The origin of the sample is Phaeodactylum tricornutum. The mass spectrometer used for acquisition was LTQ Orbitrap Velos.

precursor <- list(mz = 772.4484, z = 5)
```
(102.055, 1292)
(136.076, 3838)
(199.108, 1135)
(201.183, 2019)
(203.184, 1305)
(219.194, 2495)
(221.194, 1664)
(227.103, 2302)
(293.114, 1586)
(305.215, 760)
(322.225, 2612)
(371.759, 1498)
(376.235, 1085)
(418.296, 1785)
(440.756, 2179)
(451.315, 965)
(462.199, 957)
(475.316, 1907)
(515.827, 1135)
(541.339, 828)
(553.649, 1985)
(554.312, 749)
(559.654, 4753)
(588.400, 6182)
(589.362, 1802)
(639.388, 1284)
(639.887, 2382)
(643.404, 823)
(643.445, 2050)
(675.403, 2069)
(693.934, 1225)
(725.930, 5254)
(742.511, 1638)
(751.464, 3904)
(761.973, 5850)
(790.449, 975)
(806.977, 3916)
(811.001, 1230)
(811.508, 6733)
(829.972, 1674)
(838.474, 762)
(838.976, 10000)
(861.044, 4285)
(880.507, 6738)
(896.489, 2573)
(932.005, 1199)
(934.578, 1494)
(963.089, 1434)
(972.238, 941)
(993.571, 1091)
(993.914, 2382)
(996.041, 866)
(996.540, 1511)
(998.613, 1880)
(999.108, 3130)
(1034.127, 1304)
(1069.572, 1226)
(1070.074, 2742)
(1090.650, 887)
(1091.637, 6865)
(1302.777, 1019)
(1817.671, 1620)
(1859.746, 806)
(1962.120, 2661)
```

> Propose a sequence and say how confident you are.
[iTRAQ8plex]-LGLYEPIK[iTRAQ8plex]VVFGAADPETATFM[Oxidation]K[iTRAQ8plex]K[iTRAQ8plex]
Assignment confidence: confident, 99%

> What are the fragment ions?
102.055 -> immonium E | 136.076 -> immonium Y | 199.108 -> int. EP-CO | 227.103 -> int. EP | 293.114 -> int. YE | 305.215 -> intact tag | 418.296 -> b1 | 451.315 -> y1 | 475.316 -> b2 | 515.827 -> y3^2 | 559.654 -> y9^3 | 588.400 -> b3 | 589.362 -> y4^2 | 639.887 -> y5^2 | 643.404 -> y6-CH4SO^2 | 643.445 -> int. PIK[iTRAQ8plex] | 675.403 -> y6^2 | 693.934 -> y7-CH4SO^2 | 725.930 -> y7^2 | 742.511 -> int. PIK[iTRAQ8plex]V | 751.464 -> b4 | 761.973 -> b8^2 | 790.449 -> y8^2 | 806.977 -> y9-CH4SO^2 | 811.508 -> b9^2 | 829.972 -> y9-H2O^2 | 838.976 -> y9^2 | 861.044 -> b10^2 | 880.507 -> b5 | 896.489 -> y10^2 | 932.005 -> y11^2 | 934.578 -> b11^2 | 963.089 -> b12^2 | 993.571 -> y19^3 | 993.914 -> y19^3 iso1 | 996.041 -> y13^2 | 996.540 -> y13^2 iso1 | 998.613 -> b13^2 | 999.108 -> b13^2 iso1 | 1034.127 -> b14^2 | 1069.572 -> y14^2 | 1070.074 -> y14^2 iso1 | 1090.650 -> b7 | 1091.637 -> b15^2